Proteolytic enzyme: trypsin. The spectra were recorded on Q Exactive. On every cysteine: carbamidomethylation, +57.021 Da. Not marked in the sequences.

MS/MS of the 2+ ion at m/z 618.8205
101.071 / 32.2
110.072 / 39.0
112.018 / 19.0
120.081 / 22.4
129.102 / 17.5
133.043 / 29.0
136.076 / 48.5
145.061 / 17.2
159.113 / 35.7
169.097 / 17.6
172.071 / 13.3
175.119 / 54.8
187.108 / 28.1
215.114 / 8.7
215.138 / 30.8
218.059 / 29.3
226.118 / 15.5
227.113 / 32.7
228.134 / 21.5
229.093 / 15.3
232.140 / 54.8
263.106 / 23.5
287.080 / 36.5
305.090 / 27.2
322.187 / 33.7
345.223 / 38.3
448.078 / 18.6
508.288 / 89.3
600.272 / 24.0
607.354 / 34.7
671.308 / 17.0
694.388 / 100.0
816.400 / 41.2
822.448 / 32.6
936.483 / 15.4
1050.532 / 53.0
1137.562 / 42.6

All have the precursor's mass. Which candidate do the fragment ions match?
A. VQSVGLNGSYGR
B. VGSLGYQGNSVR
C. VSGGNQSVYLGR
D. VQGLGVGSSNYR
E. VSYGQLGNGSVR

C
The number of matched b and y ions is 4 for A, 2 for B, 11 for C, 3 for D and 4 for E.

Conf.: secure, 99%
Annotation: 101.07 -> imm Q, 136.08 -> imm Y, 145.06 -> internal-SG, 159.11 -> a2, 169.10 -> b2-H2O, 172.07 -> internal-GN, 175.12 -> y1, 187.11 -> b2, 215.11 -> y2-NH3, 226.12 -> b3-H2O, 229.09 -> internal-GGN, 232.14 -> y2, 345.22 -> y3, 508.29 -> y4, 607.35 -> y5, 694.39 -> y6, 822.45 -> y7, 936.48 -> y8, 1050.53 -> y10, 1137.56 -> y11